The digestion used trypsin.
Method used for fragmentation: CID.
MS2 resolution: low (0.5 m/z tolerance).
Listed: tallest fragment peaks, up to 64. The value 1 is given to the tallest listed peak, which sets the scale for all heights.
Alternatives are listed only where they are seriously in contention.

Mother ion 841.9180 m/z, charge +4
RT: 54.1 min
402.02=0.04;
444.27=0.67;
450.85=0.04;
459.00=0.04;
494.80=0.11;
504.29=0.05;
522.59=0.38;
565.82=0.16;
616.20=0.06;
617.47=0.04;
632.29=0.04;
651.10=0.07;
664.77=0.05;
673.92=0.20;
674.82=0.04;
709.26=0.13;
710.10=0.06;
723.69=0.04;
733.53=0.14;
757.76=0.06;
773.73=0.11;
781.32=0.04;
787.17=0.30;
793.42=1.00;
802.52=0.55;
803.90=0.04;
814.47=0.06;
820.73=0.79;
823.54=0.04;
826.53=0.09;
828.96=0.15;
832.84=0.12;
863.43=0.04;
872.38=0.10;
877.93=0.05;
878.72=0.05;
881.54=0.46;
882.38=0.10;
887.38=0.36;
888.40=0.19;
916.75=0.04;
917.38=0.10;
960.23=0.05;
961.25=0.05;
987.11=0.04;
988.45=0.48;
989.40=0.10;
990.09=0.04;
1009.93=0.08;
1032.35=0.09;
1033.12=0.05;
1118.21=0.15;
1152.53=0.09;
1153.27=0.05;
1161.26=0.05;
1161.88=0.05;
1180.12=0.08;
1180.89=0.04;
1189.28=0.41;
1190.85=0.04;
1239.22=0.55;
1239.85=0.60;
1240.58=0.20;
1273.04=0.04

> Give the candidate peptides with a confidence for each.
[TMT6plex]-LSSSESPAPDTGSSAASGEADTSRPGTQQK[TMT6plex]
Conf.: 99%

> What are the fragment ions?
793.42: y22^3+ or b15-18^2+
820.73: b6
444.27: y6^2+
1239.85: b24^2+
988.45: b8
881.54: y15^2+ or b17^2+
1189.28: y22^2+
522.59: y7^2+
887.38: y6
673.92: y10^2+
888.40: y6 isotope
565.82: y8^2+
828.96: b16-18^2+
1118.21: b22^2+
733.53: y4 or b5
494.80: b8^2+
989.40: b8 isotope
917.38: y16^2+ or b7
1152.53: b23-18^2+
1032.35: y19^2+
504.29: y2

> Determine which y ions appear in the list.
y2, y6, y7, y8, y10, y19 and y22.

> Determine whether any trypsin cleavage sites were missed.
No site was missed.